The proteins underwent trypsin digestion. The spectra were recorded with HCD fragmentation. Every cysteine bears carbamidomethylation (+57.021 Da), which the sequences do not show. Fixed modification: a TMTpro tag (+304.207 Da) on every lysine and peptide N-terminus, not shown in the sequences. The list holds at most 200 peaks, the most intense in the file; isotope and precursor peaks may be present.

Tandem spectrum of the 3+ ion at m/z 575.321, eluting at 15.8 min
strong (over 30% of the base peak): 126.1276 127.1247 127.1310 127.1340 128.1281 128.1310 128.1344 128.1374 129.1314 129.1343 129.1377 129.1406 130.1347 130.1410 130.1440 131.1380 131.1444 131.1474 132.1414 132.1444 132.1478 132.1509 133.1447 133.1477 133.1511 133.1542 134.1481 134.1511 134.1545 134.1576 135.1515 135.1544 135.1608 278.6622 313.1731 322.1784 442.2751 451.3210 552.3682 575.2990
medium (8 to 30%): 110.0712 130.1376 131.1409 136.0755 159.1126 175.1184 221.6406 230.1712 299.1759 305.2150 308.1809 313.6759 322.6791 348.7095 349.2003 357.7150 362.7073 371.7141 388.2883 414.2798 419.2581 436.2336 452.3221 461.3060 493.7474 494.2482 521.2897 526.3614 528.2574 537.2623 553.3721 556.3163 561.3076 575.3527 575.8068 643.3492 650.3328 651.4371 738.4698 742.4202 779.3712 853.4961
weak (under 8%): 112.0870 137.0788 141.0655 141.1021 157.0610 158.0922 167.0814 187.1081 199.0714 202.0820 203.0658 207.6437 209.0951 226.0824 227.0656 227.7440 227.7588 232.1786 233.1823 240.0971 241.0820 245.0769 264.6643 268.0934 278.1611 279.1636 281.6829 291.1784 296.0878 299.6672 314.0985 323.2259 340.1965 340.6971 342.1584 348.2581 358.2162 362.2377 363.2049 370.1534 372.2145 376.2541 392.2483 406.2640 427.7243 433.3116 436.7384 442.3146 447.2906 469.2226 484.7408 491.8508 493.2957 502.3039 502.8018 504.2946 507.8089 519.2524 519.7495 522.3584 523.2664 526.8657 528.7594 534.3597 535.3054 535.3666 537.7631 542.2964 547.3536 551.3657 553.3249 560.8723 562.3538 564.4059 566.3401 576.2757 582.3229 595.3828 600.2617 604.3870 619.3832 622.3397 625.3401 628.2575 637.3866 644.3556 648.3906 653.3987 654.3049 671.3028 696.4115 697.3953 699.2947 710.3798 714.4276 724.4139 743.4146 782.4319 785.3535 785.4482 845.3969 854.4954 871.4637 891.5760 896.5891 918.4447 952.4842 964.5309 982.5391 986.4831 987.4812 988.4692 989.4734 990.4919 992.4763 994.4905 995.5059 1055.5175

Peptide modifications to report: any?
No modification to report.

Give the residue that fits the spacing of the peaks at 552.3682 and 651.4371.
Observed difference: 99.0689. Matching residue: valine (V). Residue mass: 99.0684.

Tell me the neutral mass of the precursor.
By the relation M = (m/z − 1.00728) × 3, M is 1722.941 Da.

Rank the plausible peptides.
HNSVEDSVTK (99%)

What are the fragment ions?
451.3210 y1, 552.3682 y2, 651.4371 y3, 738.4698 y4, 853.4961 y5, 982.5391 y6, 442.2751 b1, 221.6406 b1++, 556.3163 b2, 278.6622 b2++, 643.3492 b3, 322.1784 b3++, 742.4202 b4, 371.7141 b4++, 871.4637 b5, 436.2336 b5++, 986.4831 b6, 493.7474 b6++, 537.2623 b7++, 433.3116 y1-H2O, 534.3597 y2-H2O, 964.5309 y6-H2O, 625.3401 b3-H2O, 313.1731 b3-H2O++, 724.4139 b4-H2O, 362.7073 b4-H2O++, 427.7243 b5-NH3++, 484.7408 b6-H2O++, 1055.5175 b7-H2O, 528.2574 b7-H2O++, 414.2798 a1, 714.4276 a4, 159.1126 int. SV-CO, 187.1081 int. SV, 202.0820 int. NS, 203.0658 int. DS, 227.0656 int. ED-H2O, 245.0769 int. ED, 110.0712 imm(H), 305.2150 cleaved tag, 126.1276 reporter, 127.1247 reporter, 127.1310 reporter, 127.1340 reporter, 128.1281 reporter, 128.1310 reporter, 128.1344 reporter, 128.1374 reporter, 129.1314 reporter, 129.1343 reporter, 129.1377 reporter, 129.1406 reporter, 130.1347 reporter, 130.1376 reporter, 130.1410 reporter, 130.1440 reporter, 131.1380 reporter, 131.1409 reporter, 131.1444 reporter, 131.1474 reporter, 132.1414 reporter, 132.1444 reporter, 132.1478 reporter, 132.1509 reporter, 133.1447 reporter, 133.1477 reporter, 133.1511 reporter, 133.1542 reporter, 134.1481 reporter, 134.1511 reporter, 134.1545 reporter, 134.1576 reporter, 135.1515 reporter, 135.1544 reporter, 135.1608 reporter, 279.1636 b2++ iso1, 313.6759 b3-H2O++ iso1, 322.6791 b3++ iso1, 372.2145 b4++ iso1, 436.7384 b5++ iso1, 452.3221 y1 iso1, 494.2482 b6++ iso1, 528.7594 b7-H2O++ iso1, 537.7631 b7++ iso1, 553.3721 y2 iso1, 644.3556 b3 iso1, 854.4954 y5 iso1, 987.4812 b6 iso1

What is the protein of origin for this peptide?
Cyclin-T1 (CCNT1, O60563), residues 493 to 502.

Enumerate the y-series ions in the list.
y1, y2, y3, y4, y5 and y6.

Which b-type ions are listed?
b1, b2, b3, b4, b5, b6 and b7.

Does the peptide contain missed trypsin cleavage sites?
Zero.